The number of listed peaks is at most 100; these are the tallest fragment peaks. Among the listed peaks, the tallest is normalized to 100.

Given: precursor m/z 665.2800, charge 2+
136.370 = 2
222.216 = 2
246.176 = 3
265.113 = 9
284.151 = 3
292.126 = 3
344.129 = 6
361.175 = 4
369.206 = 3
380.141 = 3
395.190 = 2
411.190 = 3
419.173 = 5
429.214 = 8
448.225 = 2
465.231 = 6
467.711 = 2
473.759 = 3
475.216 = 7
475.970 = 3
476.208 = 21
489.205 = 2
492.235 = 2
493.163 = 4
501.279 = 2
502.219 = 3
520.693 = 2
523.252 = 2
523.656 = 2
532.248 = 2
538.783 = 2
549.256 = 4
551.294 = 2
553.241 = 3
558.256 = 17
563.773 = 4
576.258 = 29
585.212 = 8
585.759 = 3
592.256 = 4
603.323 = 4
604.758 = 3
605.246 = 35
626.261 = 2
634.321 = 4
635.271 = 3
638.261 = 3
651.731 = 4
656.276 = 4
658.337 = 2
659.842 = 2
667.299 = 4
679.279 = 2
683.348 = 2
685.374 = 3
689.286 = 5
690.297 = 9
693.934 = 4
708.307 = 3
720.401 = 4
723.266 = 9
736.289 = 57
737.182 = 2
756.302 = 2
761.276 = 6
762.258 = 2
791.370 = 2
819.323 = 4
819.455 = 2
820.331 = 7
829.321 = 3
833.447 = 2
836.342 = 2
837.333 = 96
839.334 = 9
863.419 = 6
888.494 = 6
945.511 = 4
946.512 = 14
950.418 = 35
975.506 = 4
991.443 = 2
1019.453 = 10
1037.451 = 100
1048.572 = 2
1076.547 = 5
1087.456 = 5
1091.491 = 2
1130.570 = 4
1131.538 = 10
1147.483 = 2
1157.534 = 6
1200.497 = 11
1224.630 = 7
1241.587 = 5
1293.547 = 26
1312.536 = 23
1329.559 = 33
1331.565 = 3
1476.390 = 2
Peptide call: EYSLTMEDGER, 99%
Modified residues: none
Calculated monoisotopic mass: 1328.5554 Da
Explained intensity: 57%
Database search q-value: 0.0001
Protein: DUF1783-domain-containing protein (PDIGIT_LOCUS11771, A0A9W4UME2)
Species: Periconia digitata
Observed mass: 1328.545 Da
Termini: one end was not made by the enzyme
Fragment annotation: y3 +GER 361.175; y4 +D 476.208; y5 +E 605.246; y6 +M 736.289; y7 +T 837.333; y7^2 419.173; y8 +L 950.418; y9 +S 1037.451; y10 +Y 1200.497; b3 +EYS 380.141; y7-H2O 819.323; y9-H2O 1019.453; y10-NH3^2 592.256; b4-H2O 475.216; b5-H2O 576.258; b7-H2O 836.342; a2 265.113; precursor-H2O^2 656.276; precursor 1329.559; YSLT internal 465.231

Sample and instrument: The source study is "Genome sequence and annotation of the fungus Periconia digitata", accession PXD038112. The sample material stems from Periconia digitata. Proteolysis was carried out with trypsin. The measurements were made on timsTOF Pro.